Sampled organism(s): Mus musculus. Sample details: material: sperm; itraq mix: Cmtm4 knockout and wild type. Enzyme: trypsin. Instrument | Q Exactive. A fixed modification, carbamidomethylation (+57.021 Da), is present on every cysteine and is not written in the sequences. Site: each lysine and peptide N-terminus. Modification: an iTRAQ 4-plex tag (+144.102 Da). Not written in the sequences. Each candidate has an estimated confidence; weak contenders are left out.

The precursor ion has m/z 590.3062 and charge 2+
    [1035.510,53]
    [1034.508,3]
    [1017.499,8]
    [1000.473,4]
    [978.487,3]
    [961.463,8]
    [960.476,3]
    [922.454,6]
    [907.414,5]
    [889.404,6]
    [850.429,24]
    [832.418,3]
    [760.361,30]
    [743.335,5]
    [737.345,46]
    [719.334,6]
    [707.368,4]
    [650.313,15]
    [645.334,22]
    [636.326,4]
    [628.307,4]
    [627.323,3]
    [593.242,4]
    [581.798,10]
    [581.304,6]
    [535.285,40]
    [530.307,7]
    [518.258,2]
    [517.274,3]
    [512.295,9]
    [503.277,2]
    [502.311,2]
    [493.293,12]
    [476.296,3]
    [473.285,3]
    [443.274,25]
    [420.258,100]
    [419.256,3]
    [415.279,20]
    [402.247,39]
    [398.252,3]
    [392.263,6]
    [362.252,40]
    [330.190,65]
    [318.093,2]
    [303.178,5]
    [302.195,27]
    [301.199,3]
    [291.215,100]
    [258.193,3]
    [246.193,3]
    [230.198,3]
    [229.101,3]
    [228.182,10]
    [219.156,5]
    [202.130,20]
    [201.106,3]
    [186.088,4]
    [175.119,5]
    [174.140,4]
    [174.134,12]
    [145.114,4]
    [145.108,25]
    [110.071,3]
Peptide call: GQLSDDEK, confident
Mods: only the fixed ones
Formula: C43[13C]6H82N12[15N]2O19
Monoisotopic mass: 1178.6023 Da
Matched intensity: 76%
Protein match: Myosin-11 (Myh11, O08638)
Location: 5-12
Assigned peaks:
y_1 291.215
y_2 420.258
b_2 330.190
y_5 737.345
y_3 535.285
y_2-H2O 402.247
b_6 760.361
a_2 302.195
whole tag 145.108
b_3 443.274
y_6 850.429
b_5 645.334
a_3 415.279
b_1 202.130
y_4 650.313
a_1 174.134
prec-NH3^2 581.798
b_4-H2O 512.295
y_7-NH3 961.463
b_4 530.307
b_7 889.404
y_5-H2O 719.334
prec-H2O^2 581.304
b_6-NH3 743.335
b_5-NH3 628.307
y_7-H2O 960.476
y_7 978.487
y_6-H2O 832.418
b_5-H2O 627.323
y_3-H2O 517.274
int SDD 318.093
a_4 502.311
y_3-NH3 518.258